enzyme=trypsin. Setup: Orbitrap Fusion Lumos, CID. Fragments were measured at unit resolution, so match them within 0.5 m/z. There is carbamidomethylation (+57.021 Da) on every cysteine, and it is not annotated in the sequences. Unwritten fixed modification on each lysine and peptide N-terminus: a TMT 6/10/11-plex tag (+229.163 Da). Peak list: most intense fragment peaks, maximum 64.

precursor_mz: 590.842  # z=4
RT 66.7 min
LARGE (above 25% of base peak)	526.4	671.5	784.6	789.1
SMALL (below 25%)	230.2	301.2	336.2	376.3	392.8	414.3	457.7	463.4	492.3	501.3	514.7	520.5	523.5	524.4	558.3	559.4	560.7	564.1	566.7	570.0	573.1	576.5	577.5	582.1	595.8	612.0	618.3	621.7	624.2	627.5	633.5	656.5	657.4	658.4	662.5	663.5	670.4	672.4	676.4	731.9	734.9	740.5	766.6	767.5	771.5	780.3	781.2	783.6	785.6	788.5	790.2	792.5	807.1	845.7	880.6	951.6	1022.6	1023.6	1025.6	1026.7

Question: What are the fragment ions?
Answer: y12++ 789.1 | y12+++ 526.4 | b4 671.5 | b5 784.6 | y2 463.4 | b3 558.3 | y12-H2O++ or y12-NH3++ 780.3 | y12-H2O+++ 520.5 | y3 576.5 | b4 isotope 672.4 | y1 376.3 | b5 isotope 785.6 | y8++ 570.0 | b12++ 792.5 | y10++ 676.4 | y4 663.5 | a1 301.2 | y7++ 501.3 | y13++ 845.7 | b5-NH3 767.5 | y3 isotope 577.5

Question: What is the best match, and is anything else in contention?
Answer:
* VTQLLPQNVHSHNSISK (almost certain, 99%)

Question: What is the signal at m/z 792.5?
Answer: The peak at m/z 792.5 is the ion b12++, which here means the first 12 residues (VTQLLPQNVHSH), charge 2+.

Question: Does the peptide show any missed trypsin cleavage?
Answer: No missed cleavages.

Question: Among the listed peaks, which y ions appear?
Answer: y1, y2, y3, y4, y7, y8, y10, y12 and y13.

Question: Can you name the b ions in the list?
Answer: b3, b4, b5 and b12.